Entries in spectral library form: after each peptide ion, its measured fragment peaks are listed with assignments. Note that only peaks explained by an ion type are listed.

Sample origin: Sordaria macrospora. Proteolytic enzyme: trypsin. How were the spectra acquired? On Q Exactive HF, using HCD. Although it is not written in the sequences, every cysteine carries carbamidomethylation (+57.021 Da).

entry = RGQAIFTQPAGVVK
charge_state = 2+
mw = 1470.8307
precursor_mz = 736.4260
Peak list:
  129.103 51 y1-H2O
  130.087 35 y1-NH3
  141.102 9 int PA-CO
  147.113 61 y1
  169.098 13 int PA
  226.119 52 int QP
  246.182 53 y2
  325.187 17 int PAGV
  402.270 15 y4
  526.314 12 b5
  570.360 35 y6
  673.383 13 b6
  774.420 10 b7
  874.495 14 a8
  902.482 100 b8
  1070.577 9 b10
  1127.589 55 b11
  1198.661 38 a12
  1226.655 36 b12
  1325.738 12 b13
Certainty: confident, 99%